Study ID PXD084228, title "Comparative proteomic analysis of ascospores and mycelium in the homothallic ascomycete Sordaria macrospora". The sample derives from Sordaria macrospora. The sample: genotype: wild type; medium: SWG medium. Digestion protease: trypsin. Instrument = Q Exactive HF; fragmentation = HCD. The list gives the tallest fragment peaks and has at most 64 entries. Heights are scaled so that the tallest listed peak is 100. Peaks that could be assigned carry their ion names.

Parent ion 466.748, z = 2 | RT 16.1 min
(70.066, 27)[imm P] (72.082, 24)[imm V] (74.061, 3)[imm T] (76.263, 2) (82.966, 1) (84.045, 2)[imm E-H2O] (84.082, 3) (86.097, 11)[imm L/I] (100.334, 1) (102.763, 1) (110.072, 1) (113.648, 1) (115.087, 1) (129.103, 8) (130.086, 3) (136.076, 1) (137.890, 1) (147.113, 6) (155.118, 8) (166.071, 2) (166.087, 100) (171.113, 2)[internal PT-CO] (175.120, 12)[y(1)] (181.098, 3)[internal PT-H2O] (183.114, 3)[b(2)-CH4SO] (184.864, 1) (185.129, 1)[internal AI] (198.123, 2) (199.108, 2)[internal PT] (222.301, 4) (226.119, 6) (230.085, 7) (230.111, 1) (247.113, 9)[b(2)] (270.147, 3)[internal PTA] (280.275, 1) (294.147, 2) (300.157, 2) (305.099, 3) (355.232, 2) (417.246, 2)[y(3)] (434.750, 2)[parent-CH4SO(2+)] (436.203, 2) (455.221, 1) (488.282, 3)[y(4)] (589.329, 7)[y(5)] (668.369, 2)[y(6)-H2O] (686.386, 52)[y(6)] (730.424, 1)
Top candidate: VM[Oxidation]PTAIER 99%
Modifications: oxidation on M2
Share of listed intensity explained: 48%
Cleavages seen: 5 of 7
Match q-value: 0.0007
From protein: CN hydrolase domain-containing protein (SMACR_04139, A0A8S8ZP07)
Precursor neutral mass: 931.481 Da